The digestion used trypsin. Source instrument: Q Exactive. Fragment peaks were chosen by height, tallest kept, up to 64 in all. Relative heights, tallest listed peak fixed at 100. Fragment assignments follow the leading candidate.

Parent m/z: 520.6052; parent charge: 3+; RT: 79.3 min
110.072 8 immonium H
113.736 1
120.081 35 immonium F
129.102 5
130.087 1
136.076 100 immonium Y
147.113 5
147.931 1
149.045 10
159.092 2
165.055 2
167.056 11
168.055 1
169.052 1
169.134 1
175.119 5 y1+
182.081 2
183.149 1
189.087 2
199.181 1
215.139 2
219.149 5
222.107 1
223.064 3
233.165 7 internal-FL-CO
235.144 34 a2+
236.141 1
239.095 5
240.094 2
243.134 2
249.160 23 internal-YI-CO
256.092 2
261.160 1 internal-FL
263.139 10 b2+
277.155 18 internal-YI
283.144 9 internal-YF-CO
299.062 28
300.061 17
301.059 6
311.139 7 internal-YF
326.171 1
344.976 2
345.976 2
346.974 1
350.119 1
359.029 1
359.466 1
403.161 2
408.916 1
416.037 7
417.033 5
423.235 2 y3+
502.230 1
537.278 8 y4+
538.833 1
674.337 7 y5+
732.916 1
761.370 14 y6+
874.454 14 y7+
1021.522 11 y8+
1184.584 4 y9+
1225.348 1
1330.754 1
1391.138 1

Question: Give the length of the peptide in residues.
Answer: Its length is 12 residues.

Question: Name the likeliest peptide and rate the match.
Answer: VYIYFLSHNTFR
Probability: 99%